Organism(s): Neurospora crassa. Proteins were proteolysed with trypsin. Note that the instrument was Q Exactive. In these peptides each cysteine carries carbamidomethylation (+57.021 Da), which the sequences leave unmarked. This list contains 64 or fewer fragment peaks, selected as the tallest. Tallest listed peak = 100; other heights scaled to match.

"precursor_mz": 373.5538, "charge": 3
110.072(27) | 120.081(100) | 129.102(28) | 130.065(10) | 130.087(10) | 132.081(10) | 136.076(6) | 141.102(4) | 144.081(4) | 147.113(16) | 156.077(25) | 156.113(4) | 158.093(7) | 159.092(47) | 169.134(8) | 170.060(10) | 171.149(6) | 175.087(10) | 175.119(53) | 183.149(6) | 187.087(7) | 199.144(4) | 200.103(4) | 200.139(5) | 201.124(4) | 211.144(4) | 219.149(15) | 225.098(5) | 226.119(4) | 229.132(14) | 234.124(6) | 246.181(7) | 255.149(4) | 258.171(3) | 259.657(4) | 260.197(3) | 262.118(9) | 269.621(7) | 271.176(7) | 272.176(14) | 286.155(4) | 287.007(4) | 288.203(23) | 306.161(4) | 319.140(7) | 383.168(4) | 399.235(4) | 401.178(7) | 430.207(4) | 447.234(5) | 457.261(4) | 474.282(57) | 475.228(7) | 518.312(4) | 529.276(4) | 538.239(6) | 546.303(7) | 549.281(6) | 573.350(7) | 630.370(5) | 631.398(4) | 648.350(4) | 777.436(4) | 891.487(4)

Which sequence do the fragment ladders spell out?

The precursor is at m/z 373.5538, its charge is 3+, and its neutral mass is 1117.640 Da.

The y ions, taken from the C-terminus, build up from water plus a proton (19.018):
y1 175.119: +156.101 = R
y2 288.203: +113.084 = L/I
y3 474.282: +186.079 = W
y4 573.350: +99.068 = V
y5 630.370: +57.020 = G
y6 777.436: +147.066 = F
y7 891.487: +114.051 = N
Difference between MH+ and the last y ion: 227.16 = tentatively K + V, order unknown

These singly charged ions give only part of the sequence: <gap 227.16>NFGVWLR. Each L may be isoleucine.

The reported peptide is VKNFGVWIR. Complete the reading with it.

Gap 227.16 -> VK (227.163)
Whole peptide: calculated 1117.640 Da, measured 1117.640.

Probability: 0.99
Explained peaks: 120.08 -> imm F, 158.09 -> y1-17, 159.09 -> imm W, 175.12 -> y1, 211.14 -> b2-17, 229.13 -> y3-17(2+), 234.12 -> int NF-28, 262.12 -> int NF, 271.18 -> y2-17, 286.16 -> int VW, 288.20 -> y2, 319.14 -> int NFG, 447.23 -> int KNFG, 474.28 -> y3, 518.31 -> a5, 529.28 -> b5-17, 546.30 -> b5, 573.35 -> y4, 630.37 -> y5, 777.44 -> y6, 891.49 -> y7